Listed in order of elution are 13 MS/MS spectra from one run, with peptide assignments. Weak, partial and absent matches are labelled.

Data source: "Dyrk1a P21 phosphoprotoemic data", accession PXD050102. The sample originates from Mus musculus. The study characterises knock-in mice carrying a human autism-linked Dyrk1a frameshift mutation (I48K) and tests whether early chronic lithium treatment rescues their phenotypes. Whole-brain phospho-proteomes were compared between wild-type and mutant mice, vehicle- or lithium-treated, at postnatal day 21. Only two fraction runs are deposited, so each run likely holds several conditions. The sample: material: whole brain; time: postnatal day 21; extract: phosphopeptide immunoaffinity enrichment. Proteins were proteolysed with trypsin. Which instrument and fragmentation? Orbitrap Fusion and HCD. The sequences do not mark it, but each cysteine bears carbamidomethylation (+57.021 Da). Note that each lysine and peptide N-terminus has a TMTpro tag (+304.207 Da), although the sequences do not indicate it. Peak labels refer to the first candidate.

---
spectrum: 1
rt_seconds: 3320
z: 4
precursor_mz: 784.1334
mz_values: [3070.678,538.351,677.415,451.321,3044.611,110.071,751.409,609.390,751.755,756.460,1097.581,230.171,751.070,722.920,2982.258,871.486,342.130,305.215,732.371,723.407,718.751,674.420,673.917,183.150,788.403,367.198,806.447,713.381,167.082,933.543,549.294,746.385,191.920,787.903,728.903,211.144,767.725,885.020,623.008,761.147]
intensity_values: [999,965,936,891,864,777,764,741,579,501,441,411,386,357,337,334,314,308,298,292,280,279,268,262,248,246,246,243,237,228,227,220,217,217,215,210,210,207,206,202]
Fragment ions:
- y1 +K, 451.321
- y2 +S, 538.351
- y3 +A, 609.390
- y4 +F, 756.460
- y5 +D, 871.486
- y7 +PE, 1097.581
- y7 2+, 549.294
- b8-H3PO4 2+, 728.903
- int. DEP, 342.130
- immonium H, 110.071
- tag ion, 305.215
Top candidate: KTSSM(ox)S(ph)EVHTDEPEDFASK
Probability correct: 25%
Alternatives: KTS(ph)SM(ox)SEVHTDEPEDFASK [25%]; KTSS(ph)M(ox)SEVHTDEPEDFASK [25%]; KT(ph)SSM(ox)SEVHTDEPEDFASK [10%]

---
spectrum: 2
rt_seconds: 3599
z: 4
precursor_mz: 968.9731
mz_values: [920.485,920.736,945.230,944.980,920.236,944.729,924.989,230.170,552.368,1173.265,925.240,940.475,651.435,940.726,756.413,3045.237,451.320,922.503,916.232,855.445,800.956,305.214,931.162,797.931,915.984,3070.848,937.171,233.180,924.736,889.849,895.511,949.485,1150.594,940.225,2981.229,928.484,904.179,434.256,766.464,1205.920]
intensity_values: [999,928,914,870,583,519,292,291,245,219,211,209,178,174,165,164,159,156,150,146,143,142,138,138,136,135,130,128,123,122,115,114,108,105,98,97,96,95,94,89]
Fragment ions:
- y1 +K, 451.320
- y2 +T, 552.368
- y3 +V, 651.435
- y4 +D, 766.464
- y5 +E, 895.511
- b1 +E, 434.256
- b8 2+, 756.413
- b9-H3PO4 2+, 797.931
- b10-H3PO4 2+, 855.445
- tag ion, 305.214
Top candidate: ETNVSKEDT(ph)DQEEKAS(ph)NEDVTK
Probability correct: 55%
Alternatives: ET(ph)NVSKEDTDQEEKAS(ph)NEDVTK [20%]; ETNVS(ph)KEDTDQEEKAS(ph)NEDVTK [10%]

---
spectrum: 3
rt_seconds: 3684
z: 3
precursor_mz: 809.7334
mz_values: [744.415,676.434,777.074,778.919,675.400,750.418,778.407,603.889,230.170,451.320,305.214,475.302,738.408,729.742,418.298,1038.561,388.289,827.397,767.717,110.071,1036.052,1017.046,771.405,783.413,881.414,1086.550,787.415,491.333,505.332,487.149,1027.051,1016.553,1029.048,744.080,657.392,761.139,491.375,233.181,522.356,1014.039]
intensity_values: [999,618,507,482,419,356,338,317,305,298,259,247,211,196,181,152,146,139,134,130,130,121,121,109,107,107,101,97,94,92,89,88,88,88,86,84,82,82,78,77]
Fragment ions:
- y1 +K, 451.320
- y2 +A, 522.356
- y4 +PG, 676.434
- b1 +L, 418.298
- b2 +S, 505.332
- y13-H3PO4 2+, 778.919
- b4-H3PO4, 675.400
- b13-H3PO4 2+, 827.397
- prec-H3PO4 3+, 777.074
- tag ion, 305.214
Top candidate: LSTS(ph)PATRDEAAS(ph)PGAK
Probability correct: 80%
Alternatives: -

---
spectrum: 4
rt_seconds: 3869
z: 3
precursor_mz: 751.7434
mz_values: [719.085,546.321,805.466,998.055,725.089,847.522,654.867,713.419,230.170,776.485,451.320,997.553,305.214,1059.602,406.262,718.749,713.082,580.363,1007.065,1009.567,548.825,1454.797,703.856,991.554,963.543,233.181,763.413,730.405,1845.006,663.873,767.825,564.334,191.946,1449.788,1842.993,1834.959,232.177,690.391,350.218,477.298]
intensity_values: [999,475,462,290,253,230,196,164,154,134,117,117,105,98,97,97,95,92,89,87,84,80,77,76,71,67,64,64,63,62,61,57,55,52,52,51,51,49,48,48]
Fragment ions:
- y1 +K, 451.320
- y2 +E, 580.363
- y4 +PV, 776.485
- y5 +A, 847.522
- y7 +PD, 1059.602
- y10 2+ +PLR, 713.419
- y12 2+ +PS, 805.466
- b1 +T, 406.262
- b2 +A, 477.298
- b10 2+, 703.856
- b3-H3PO4, 546.321
- b5-H3PO4, 730.405
- b8-H3PO4 2+, 548.825
- b10-H3PO4 2+, 654.867
- b11-H3PO4 2+, 690.391
- prec-H3PO4 3+, 719.085
- tag ion, 305.214
Top candidate: TAS(ph)PSPLRPDAPVEK
Probability correct: 80%
Alternatives: TASPS(ph)PLRPDAPVEK [20%]

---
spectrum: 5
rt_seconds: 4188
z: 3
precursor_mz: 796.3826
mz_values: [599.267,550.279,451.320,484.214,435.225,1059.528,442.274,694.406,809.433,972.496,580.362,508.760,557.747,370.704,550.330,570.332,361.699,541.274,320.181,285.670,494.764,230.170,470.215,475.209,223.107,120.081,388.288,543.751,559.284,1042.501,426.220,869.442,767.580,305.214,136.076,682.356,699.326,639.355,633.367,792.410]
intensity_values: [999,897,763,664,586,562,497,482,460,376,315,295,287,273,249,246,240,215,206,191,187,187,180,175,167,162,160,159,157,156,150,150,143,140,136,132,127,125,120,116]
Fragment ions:
- y1 +K, 451.320
- y2 +E, 580.362
- y3 +N, 694.406
- y4 +D, 809.433
- y5 +Y, 972.496
- y6 +S, 1059.528
- b1 +H, 442.274
- b2 +Q, 570.332
- b2 2+, 285.670
- b5 2+ +S(ph)TE, 484.214
- b6 2+ +F, 557.747
- y4-NH3, 792.410
- y6-NH3, 1042.501
- b3-H3PO4, 639.355
- b3-H3PO4 2+, 320.181
- b4-H3PO4 2+, 370.704
- b5-H3PO4, 869.442
- b5-H3PO4 2+, 435.225
- b5-H2O 2+, 475.209
- b6-H3PO4 2+, 508.760
- b7-H3PO4 2+, 559.284
- b7-H2O 2+, 599.267
- b9-H2O 2+, 699.326
- immonium F, 120.081
- immonium Y, 136.076
- tag ion, 305.214
Top candidate: HQS(ph)TEFTISYDNEK
Probability correct: 95%
Alternatives: -

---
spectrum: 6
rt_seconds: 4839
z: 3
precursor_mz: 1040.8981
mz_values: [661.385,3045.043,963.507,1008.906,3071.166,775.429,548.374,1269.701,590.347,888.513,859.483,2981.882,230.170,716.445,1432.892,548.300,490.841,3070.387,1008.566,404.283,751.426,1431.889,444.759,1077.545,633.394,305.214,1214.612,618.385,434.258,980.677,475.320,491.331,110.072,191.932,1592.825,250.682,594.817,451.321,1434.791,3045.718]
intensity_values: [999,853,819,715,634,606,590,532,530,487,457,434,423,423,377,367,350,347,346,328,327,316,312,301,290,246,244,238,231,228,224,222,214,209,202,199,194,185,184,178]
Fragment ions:
- y1 +K, 451.321
- y2 +P, 548.374
- y3 +K, 980.677
- y3 2+, 490.841
- b1 +V, 404.283
- b2 +A, 475.320
- b3 +D, 590.347
- b5 +GQ, 775.429
- b6 +I, 888.513
- y6-H3PO4 2+, 618.385
- y8-H3PO4, 1431.889
- y8-H3PO4 2+, 716.445
- tag ion, 305.214
- y8-H3PO4 isotope, 1432.892
Top candidate: VADGQISTEVSEAPVAS(ph)DKPK
Probability correct: 99%
Alternatives: -

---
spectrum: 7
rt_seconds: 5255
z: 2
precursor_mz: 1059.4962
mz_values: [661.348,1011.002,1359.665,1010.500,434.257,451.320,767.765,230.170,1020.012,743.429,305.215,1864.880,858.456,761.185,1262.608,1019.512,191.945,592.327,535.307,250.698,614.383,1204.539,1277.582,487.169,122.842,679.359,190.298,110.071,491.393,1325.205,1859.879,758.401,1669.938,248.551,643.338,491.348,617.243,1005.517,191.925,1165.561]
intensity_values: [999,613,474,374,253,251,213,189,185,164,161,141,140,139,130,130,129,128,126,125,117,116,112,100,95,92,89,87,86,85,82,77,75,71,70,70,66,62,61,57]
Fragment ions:
- y1 +K, 451.320
- y2 +Y, 614.383
- y3 +E, 743.429
- y4 +D, 858.456
- y5 +F, 1005.517
- y6 +C, 1165.561
- y7 +P, 1262.608
- y8 +P, 1359.665
- b1 +E, 434.257
- b2 +T, 535.307
- b3 +G, 592.327
- b4-H3PO4, 661.348
- b5-H3PO4, 758.401
- b9-H3PO4, 1277.582
- prec-H3PO4 2+, 1010.500
- int. PPCFD, 617.243
- tag ion, 305.215
- prec-H3PO4 2+ isotope, 1011.002
Top candidate: ETGS(ph)PPCFDEYK
Probability correct: 99%
Alternatives: -

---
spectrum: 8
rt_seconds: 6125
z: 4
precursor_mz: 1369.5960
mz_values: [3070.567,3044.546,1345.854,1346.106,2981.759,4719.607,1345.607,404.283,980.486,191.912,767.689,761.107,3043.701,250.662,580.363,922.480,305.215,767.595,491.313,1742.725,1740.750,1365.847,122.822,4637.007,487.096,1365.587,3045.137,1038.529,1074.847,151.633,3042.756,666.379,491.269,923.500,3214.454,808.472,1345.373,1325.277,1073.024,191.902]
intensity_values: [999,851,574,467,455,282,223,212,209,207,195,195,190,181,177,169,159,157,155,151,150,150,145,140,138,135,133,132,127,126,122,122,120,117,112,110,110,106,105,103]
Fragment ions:
- y2 +EK, 580.363
- y4 +ID, 808.472
- y5 +D, 923.500
- b1 +V, 404.283
- b3 +FD, 666.379
- tag ion, 305.215
Top candidate: VFDDDS(ph)DDIEEEEEADEKECEDADDKEEDNDIDEK
Probability correct: 60%
Alternatives: -

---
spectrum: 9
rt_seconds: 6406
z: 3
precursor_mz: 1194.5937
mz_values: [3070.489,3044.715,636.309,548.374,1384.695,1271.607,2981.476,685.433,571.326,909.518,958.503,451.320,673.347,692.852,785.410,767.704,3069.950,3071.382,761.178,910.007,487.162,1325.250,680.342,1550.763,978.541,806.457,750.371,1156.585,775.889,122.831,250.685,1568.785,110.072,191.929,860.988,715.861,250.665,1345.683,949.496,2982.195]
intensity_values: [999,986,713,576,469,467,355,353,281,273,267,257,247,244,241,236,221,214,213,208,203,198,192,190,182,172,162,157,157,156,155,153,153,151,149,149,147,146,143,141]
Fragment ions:
- y1 +K, 451.320
- y3 +PH, 685.433
- y9, 1345.683
- y9 2+, 673.347
- b4, 785.410
- b7 +ELE, 1156.585
- b8 +D, 1271.607
- b8 2+, 636.309
- b9 +L, 1384.695
- b9 2+, 692.852
- b11 +PS, 1568.785
- y15-H3PO4 2+, 958.503
- b11-H2O, 1550.763
- b11-H2O 2+, 775.889
- immonium H, 110.072
Top candidate: EVHDELEDLPSPPPPLS(ph)PPPTTS(ph)PHK
Probability correct: 75%
Alternatives: EVHDELEDLPSPPPPLS(ph)PPPT(ph)TSPHK [5%]

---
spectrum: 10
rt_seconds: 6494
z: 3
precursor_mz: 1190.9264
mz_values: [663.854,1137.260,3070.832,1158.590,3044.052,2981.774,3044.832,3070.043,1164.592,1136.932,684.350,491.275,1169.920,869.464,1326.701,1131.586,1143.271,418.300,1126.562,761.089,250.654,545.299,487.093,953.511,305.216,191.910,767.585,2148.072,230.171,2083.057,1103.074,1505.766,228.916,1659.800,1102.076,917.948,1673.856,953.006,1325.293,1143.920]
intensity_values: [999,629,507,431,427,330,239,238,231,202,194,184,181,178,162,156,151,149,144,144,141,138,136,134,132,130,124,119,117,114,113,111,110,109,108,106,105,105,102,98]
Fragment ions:
- y6, 684.350
- b1 +L, 418.300
- b7 2+, 545.299
- b14 2+, 917.948
- y21-CH4SO, 2083.057
- b10-H3PO4, 1326.701
- b10-H3PO4 2+, 663.854
- b16-H3PO4 2+, 953.006
- tag ion, 305.216
- b16-H3PO4 2+ isotope, 953.511
Top candidate: LGAEEERPGT(ph)PELAPAPM(ox)QAAAVAEPMPSPR
Probability correct: 60%
Alternatives: -

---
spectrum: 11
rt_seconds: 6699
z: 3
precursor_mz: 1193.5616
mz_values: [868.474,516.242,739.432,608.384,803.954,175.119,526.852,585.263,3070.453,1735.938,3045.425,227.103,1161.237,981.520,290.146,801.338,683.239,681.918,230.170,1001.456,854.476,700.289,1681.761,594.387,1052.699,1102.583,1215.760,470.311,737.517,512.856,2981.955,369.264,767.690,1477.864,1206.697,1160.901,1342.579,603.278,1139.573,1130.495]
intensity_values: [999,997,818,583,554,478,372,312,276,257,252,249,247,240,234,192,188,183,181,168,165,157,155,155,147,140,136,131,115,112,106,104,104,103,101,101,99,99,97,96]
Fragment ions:
- y1 +R, 175.119
- y2 +D, 290.146
- y4 +PE, 516.242
- y5 +S(ph), 683.239
- b1 +K, 737.517
- b1 2+, 369.264
- b3 2+ +TT, 470.311
- b4 +L, 1052.699
- b4 2+, 526.852
- b5 +Y, 1215.760
- b5 2+, 608.384
- b6 2+ +F, 681.918
- b7 +D, 1477.864
- b7 2+, 739.432
- b8 2+ +E, 803.954
- b9 +E, 1735.938
- b9 2+, 868.474
- b11 2+ +PE, 981.520
- b13 2+ +LE, 1102.583
- y5-H3PO4, 585.263
- y6-H3PO4, 700.289
- y7-H3PO4, 801.338
- y9-H3PO4, 1001.456
- y10-H3PO4, 1130.495
- b20-H2O, 3045.425
- prec-H3PO4 3+, 1160.901
- int. EP, 227.103
- prec-H3PO4 3+ isotope, 1161.237
Top candidate: KTTLYFDEEPELEM(ox)ESLTDS(ph)PEDR
Probability correct: 99%
Alternatives: -

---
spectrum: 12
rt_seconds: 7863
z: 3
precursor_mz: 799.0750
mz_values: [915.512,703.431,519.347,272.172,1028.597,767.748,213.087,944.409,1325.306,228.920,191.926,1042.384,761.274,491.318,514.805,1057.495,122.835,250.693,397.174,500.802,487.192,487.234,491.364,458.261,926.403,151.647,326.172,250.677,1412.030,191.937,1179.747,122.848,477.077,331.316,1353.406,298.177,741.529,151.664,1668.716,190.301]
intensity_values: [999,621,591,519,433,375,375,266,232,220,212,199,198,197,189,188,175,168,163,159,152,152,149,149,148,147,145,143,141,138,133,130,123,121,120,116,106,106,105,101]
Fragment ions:
- y2 +PR, 272.172
- y9, 1042.384
- b2 +LT, 519.347
- b4 +PS, 703.431
- b6 +PD, 915.512
- b7 +I, 1028.597
- y9-H3PO4, 944.409
- y10-H3PO4, 1057.495
- int. PD, 213.087
- int. PDI, 326.172
- int. PSPD, 397.174
Top candidate: LTPSPDIIVLSDNEASS(ph)PR
Probability correct: 80%
Alternatives: LTPSPDIIVLSDNEAS(ph)SPR [10%]

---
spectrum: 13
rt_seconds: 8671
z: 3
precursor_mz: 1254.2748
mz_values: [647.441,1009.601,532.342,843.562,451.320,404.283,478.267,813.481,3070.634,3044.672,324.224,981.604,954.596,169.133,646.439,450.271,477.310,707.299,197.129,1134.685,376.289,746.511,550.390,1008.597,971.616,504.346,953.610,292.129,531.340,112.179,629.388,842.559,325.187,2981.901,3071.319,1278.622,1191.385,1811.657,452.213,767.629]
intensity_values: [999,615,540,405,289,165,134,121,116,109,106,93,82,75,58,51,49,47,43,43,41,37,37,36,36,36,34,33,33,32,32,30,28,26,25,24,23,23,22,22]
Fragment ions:
- y1 +K, 451.320
- y2 +V, 550.390
- y3 +P, 647.441
- y3 2+, 324.224
- y4 +V, 746.511
- y5 +P, 843.562
- y6 +Q, 971.616
- y7 +Y, 1134.685
- b1 +V, 404.283
- b2 +Q, 532.342
- b3 +P, 629.388
- b5 +PS, 813.481
- b7 +PV, 1009.601
- y6-NH3, 954.596
- a1, 376.289
- a2, 504.346
- a7, 981.604
- int. PV-CO, 169.133
- int. PV, 197.129
- int. YQ, 292.129
- int. QPV, 325.187
- int. PPGAE, 452.213
- int. PPSPV, 478.267
Top candidate: VQPPSPVPPGAEASDS(ph)SDDES(ph)LYQPVPVK
Probability correct: 15%
Alternatives: VQPPSPVPPGAEAS(ph)DSSDDES(ph)LYQPVPVK [15%]; VQPPSPVPPGAEASDSS(ph)DDES(ph)LYQPVPVK [15%]; VQPPSPVPPGAEAS(ph)DSS(ph)DDESLYQPVPVK [10%]